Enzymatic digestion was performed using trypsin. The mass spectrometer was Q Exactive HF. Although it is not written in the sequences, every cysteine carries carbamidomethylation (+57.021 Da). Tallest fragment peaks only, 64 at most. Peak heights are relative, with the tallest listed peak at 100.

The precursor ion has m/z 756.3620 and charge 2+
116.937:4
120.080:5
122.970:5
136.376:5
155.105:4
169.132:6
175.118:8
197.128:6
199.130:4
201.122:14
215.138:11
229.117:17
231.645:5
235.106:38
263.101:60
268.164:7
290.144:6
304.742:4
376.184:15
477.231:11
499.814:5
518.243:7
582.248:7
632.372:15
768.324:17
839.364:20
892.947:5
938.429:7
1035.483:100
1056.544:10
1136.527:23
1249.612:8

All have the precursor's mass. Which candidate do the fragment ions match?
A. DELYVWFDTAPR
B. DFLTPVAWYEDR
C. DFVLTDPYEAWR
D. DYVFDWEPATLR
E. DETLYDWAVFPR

Result: B, DFLTPVAWYEDR. How many b and y ions does each candidate match? 1 for A, 13 for B, 3 for C, 1 for D and 1 for E.

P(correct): 0.99
Annotation:
- 120.080: imm(F)
- 169.132: internal PV-CO
- 175.118: y1
- 197.128: internal PV
- 215.138: internal LT
- 235.106: a2
- 263.101: b2
- 268.164: internal PVA
- 290.144: y2
- 376.184: b3
- 477.231: b4
- 518.243: y8++
- 582.248: y4
- 768.324: y5
- 839.364: y6
- 938.429: y7
- 1035.483: y8
- 1136.527: y9
- 1249.612: y10